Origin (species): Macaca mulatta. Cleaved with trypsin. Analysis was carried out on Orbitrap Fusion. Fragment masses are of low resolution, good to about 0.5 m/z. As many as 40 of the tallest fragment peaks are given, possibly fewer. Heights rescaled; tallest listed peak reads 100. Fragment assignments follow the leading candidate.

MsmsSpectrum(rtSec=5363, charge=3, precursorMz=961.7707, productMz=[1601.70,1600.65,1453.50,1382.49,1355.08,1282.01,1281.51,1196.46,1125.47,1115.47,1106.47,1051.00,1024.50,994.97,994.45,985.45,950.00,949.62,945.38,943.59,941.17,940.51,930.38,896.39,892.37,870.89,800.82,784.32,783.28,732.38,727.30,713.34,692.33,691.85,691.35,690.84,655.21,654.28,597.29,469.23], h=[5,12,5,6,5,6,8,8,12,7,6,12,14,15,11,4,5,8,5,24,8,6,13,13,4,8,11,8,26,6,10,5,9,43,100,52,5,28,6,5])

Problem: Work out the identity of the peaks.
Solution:
m/z 469.23: y3 +M(ox)FR
m/z 597.29: y4 +Q
m/z 654.28: y5 +G
m/z 783.28: y6 +E
m/z 896.39: y7 +L
m/z 1024.50: y9 +GA
m/z 1125.47: y10 +T
m/z 732.38: b4
m/z 892.37: b5 +C(cam)
m/z 1382.49: b9
m/z 1453.50: b10 +A
m/z 727.30: b10++
m/z 1600.65: b11 +F
m/z 800.82: b11++
m/z 930.38: b14++ +SAT
m/z 994.45: b16++ +GA
m/z 1051.00: b17++ +L
m/z 1115.47: b18++ +E
m/z 1281.51: b21++ +GQM(ox)
m/z 1355.08: b22++ +F
m/z 870.89: b13-H2O++
m/z 950.00: b15-H2O++
m/z 985.45: b16-H2O++
m/z 1106.47: b18-H2O++
m/z 1196.46: b8 or y11
m/z 655.21: y5 isotope
m/z 784.32: y6 isotope
m/z 1601.70: b11 isotope

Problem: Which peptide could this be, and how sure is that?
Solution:
1) (tmtpro)-NQGQC(cam)GSC(cam)WAFSATGALEGQM(ox)FR (confidence 0.99)

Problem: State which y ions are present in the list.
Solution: y3, y4, y5, y6, y7, y9 and y10.

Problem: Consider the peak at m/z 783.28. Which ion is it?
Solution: The ion observed at m/z 783.28 is y6. It represents the last 6 residues (EGQMFR), charge 1+.